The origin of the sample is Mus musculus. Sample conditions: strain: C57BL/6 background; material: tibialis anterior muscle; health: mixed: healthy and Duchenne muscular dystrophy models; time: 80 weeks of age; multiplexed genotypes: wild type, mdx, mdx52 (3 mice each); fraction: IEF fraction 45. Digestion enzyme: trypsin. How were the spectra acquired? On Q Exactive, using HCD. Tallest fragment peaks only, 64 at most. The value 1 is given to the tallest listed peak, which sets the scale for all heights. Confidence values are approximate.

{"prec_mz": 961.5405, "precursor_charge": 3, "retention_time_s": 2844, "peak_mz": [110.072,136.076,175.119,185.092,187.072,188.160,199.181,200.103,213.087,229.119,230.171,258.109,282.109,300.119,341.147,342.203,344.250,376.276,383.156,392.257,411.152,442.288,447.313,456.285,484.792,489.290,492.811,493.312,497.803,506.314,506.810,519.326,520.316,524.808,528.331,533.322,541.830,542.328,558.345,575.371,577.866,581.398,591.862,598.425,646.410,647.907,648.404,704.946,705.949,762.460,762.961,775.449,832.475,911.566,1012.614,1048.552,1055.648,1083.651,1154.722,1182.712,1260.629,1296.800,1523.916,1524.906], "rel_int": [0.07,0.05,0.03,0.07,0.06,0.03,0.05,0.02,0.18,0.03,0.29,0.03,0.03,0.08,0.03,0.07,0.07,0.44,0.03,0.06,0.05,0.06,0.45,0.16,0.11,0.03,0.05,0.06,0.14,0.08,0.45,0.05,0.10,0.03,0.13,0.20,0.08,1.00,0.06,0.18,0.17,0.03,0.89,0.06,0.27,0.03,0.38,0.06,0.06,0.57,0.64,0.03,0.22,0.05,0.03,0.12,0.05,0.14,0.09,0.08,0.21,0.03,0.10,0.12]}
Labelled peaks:
| m/z | ion |
|---|---|
| 185.092 | int(PD-CO) |
| 187.072 | int(EG) |
| 200.103 | int(AQ) |
| 213.087 | int(PD) |
| 229.119 | int(LD) |
| 230.171 | cleaved tag |
| 258.109 | int(GEA) |
| 282.109 | int(PDS-H2O) |
| 300.119 | int(PDS) |
| 342.203 | int(LLD) |
| 376.276 | y1 |
| 392.257 | b5²⁺ |
| 447.313 | y2 |
| 456.285 | b7²⁺ |
| 497.803 | b8-H2O²⁺ |
| 506.810 | b8²⁺ |
| 533.322 | b9-H2O²⁺ |
| 542.328 | b9²⁺ |
| 558.345 | y3-NH3 |
| 575.371 | y3 |
| 581.398 | b3-NH3 |
| 591.862 | b10²⁺ |
| 598.425 | b3 |
| 646.410 | y4 |
| 648.404 | b11²⁺ |
| 704.946 | b12²⁺ |
| 762.460 | b13²⁺ |
| 762.961 | b13²⁺ isotope |
| 775.449 | y5 |
| 832.475 | y6 |
| 911.566 | b7 |
| 1012.614 | b8 |
| 1048.552 | y8 |
| 1055.648 | a9 |
| 1083.651 | b9 |
| 1154.722 | a10 |
| 1182.712 | b10 |
| 1260.629 | y10 |
| 1523.916 | b13 |
| 1524.906 | b13 isotope |
Top hit: [TMT6plex]-RLVGQGATAVLLDVPDSEGEAQAK[TMT6plex], very high
Modified residues: a TMT 6/10/11-plex tag on the N-terminus and a TMT 6/10/11-plex tag on K24
Precursor mass error: +2.8 ppm
Intensity explained: 85%
Bonds covered: 17 of 23
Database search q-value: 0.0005
Organism: Mus musculus
Observed mass: 2881.600 Da
Order taken from the database: R1-V3, G4-Q5, G6-A7, P15-D16, S17-E18